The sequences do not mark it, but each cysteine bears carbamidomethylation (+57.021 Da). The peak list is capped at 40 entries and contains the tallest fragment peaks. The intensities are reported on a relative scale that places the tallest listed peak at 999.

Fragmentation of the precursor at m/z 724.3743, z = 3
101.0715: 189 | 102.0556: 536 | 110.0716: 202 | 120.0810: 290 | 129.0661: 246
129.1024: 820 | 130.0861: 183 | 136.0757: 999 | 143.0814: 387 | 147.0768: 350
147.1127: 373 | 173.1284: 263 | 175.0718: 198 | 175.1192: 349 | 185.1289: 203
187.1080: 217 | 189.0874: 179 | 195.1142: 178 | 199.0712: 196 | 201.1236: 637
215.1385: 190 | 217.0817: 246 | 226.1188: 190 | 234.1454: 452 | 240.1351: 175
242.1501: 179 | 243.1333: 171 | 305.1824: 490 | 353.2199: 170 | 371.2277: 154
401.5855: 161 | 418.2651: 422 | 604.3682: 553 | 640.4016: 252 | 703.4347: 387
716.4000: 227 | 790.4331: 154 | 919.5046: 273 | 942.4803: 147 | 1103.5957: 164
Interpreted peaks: 101.0715 Imm-Q, 102.0556 Imm-E, 129.1024 y1-H2O, 130.0861 y1-NH3, 136.0757 Imm-Y, 147.0768 a2, 147.1127 y1, 175.0718 b2, 185.1289 internal LA, 187.1080 internal VS, 189.0874 internal ES-CO, 199.0712 internal ES-H2O, 201.1236 y4-NH3(2+), 215.1385 internal LE-CO, 217.0817 internal ES, 234.1454 y2, 242.1501 internal LQ, 243.1333 internal LE, 305.1824 y3, 353.2199 internal EKL-H2O, 371.2277 internal EKL, 418.2651 y4, 604.3682 y6, 703.4347 y7, 919.5046 y9
Call: SSYEKLQSSLESEVSVLASK
Match confidence: 0.90
Elemental formula: C93H155N23O36
Backbone bonds with an ion: 8 of 19
From protein: Ankycorbin (RAI14, Q9P0K7)
Taxon: Homo sapiens
Order not shown by the fragments: Y3-E11, S12-E13, S15-V16

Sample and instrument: Sample source (organism): Homo sapiens. The proteins had been digested by trypsin. How were the ions fragmented? By HCD.